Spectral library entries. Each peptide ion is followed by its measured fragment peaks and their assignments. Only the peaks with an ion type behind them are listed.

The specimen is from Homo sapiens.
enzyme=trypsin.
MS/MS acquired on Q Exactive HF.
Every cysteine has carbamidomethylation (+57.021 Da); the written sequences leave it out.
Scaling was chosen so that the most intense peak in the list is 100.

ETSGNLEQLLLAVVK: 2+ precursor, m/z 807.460
[129.102,17] [y1-H2O]
[130.086,14] [y1-NH3]
[145.061,11] [int(SG)]
[147.113,41] [y1]
[171.113,5] [int(AV)]
[172.072,9] [int(GN)]
[203.103,25] [a2]
[213.088,25] [b2-H2O]
[228.171,8] [y2-H2O]
[231.097,14] [b2]
[242.150,5] [int(QL)]
[243.133,6] [int(LE)]
[246.181,42] [y2]
[258.108,7] [int(EQ)]
[259.104,42] [int(SGN)]
[284.197,8] [int(LAV)]
[298.213,6] [int(LLA)]
[300.120,18] [b3-H2O]
[345.250,31] [y3]
[353.182,6] [int(LEQ-H2O)]
[357.140,9] [b4-H2O]
[371.190,13] [int(LEQ)]
[372.188,10] [int(SGNL)]
[397.279,10] [int(LLAV)]
[411.296,6] [int(LLLA)]
[416.287,59] [y4]
[471.183,24] [b5-H2O]
[472.168,27] [b5-NH3]
[484.279,9] [int(LEQL)]
[489.194,7] [b5]
[529.371,38] [y5]
[584.266,35] [b6-H2O]
[602.279,6] [b6]
[642.455,47] [y6]
[713.311,8] [b7-H2O]
[755.541,46] [y7]
[866.570,19] [y8-NH3]
[883.598,60] [y8]
[954.452,9] [b9-H2O]
[994.626,13] [y9-H2O]
[995.611,9] [y9-NH3]
[1012.640,100] [y9]
[1125.724,35] [y10]
[1239.776,12] [y11]
[1383.826,18] [y13]
Posterior probability: 99%

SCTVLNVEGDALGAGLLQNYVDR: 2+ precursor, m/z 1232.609
[136.076,36] [imm(Y)]
[175.119,52] [y1]
[242.149,11] [int(ALG)]
[248.070,12] [b2]
[331.107,27] [b3-H2O]
[349.119,19] [b3]
[430.175,38] [b4-H2O]
[448.189,17] [b4]
[543.265,12] [b5-H2O]
[561.271,11] [b5]
[658.298,12] [b6-NH3]
[666.324,25] [y5]
[675.321,14] [b6]
[757.366,12] [b7-NH3]
[774.380,24] [b7]
[794.376,26] [y6]
[907.461,26] [y7]
[1003.519,16] [y8-NH3]
[1077.569,45] [y9]
[1148.612,20] [y10]
[1187.604,11] [y11-H2O]
[1205.624,100] [y11]
[1223.607,24] [prec-H2O++]
[1318.729,21] [y12]
[1389.751,32] [y13]
[1561.804,44] [y15]
[1690.840,45] [y16]
[1903.969,16] [y18]
Posterior probability: 99%

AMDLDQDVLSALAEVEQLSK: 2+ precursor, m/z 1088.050
[129.103,13] [y1-H2O]
[175.091,19] [a2]
[201.123,13] [int(LS)]
[203.085,21] [b2]
[229.118,13] [int(DL)]
[234.145,21] [y2]
[244.093,14] [int(DQ)]
[318.113,80] [b3]
[344.147,17] [int(DLD)]
[347.229,12] [y3]
[357.174,12] [int(LDQ)]
[359.123,14] [int(DQD)]
[458.187,14] [int(DQDV)]
[472.204,11] [int(DLDQ)]
[475.288,18] [y4]
[546.221,14] [b5]
[604.335,42] [y5]
[703.398,26] [y6]
[771.312,14] [b7-H2O]
[789.302,15] [b7]
[832.445,17] [y7]
[888.382,24] [b8]
[903.484,53] [y8]
[1016.563,35] [y9]
[1070.560,17] [y10-NH3]
[1174.639,100] [y11]
[1287.724,84] [y12]
[1386.791,35] [y13]
[1501.807,30] [y14]
Posterior probability: 99%